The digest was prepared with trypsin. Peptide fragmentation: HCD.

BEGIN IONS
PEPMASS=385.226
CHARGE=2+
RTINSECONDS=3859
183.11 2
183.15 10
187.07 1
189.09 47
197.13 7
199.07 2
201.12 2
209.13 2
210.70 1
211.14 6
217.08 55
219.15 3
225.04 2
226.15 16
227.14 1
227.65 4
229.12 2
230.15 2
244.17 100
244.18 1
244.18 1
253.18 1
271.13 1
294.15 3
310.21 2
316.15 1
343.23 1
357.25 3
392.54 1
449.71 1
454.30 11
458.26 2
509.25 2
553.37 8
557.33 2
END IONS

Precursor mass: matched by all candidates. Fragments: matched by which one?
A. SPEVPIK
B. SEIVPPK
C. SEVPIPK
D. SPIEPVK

Selected: C, SEVPIPK. b and y ions matched to peaks: 1 for A, 3 for B, 7 for C and 1 for D.

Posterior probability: 98%
Explained peaks:
244.17 y2
217.08 b2
189.09 a2
226.15 y2-H2O
454.30 y4
183.15 internal PI-CO
553.37 y5
197.13 internal VP
211.14 internal PI
227.65 y4^2+
357.25 y3
201.12 internal EV-CO
199.07 b2-H2O
229.12 internal EV
310.21 internal VPI
316.15 b3
227.14 y2-NH3